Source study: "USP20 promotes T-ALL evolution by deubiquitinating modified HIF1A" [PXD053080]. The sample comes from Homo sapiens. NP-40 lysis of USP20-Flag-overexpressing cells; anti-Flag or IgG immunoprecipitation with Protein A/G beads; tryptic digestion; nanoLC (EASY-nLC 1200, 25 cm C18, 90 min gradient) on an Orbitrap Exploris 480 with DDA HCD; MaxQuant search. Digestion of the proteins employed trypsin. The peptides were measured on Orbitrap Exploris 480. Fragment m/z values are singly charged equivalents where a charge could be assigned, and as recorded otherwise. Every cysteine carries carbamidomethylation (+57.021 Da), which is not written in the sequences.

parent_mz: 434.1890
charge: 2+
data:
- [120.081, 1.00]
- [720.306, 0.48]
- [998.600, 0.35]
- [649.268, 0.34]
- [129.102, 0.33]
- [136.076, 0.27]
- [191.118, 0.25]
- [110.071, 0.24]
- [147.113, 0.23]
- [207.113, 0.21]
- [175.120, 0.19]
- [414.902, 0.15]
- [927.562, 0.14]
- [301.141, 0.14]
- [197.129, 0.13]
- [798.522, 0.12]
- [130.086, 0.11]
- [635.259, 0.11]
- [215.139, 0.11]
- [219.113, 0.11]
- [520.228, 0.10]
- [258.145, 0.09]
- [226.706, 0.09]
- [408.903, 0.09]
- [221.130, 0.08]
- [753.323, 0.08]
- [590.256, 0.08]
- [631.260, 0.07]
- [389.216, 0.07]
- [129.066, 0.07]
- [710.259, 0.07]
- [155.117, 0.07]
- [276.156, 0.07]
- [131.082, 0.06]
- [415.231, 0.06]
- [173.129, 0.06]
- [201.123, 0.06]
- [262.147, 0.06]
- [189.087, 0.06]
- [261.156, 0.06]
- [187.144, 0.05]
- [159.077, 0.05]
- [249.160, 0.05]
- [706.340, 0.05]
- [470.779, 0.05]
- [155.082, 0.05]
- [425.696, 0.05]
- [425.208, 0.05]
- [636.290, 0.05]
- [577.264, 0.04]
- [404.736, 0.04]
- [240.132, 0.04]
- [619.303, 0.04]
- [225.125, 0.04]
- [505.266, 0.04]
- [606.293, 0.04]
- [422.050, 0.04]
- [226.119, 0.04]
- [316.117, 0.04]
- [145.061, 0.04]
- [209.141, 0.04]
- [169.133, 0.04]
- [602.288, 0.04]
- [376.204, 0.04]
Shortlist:
#1 FAEDEEK, 0.99
Modified residues: none; Formula: C37H54N8O16; Backbone bonds with an ion: 5 of 6; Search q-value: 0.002; Source protein: Nucleolar MIF4G domain-containing protein 1 (NOM1, Q5C9Z4); Position in protein: 310-316; Neutral mass: 866.363 Da; Order taken from the database: D4-E5
Peak labels:
imm(F) 120.08
y1-H2O 129.10
y1-NH3 130.09
y1 147.11
a2 191.12
b2 219.11
y2-H2O 258.15
y2 276.16
int AED 316.12
y4 520.23
y5-H2O 631.26
y5 649.27
y6 720.31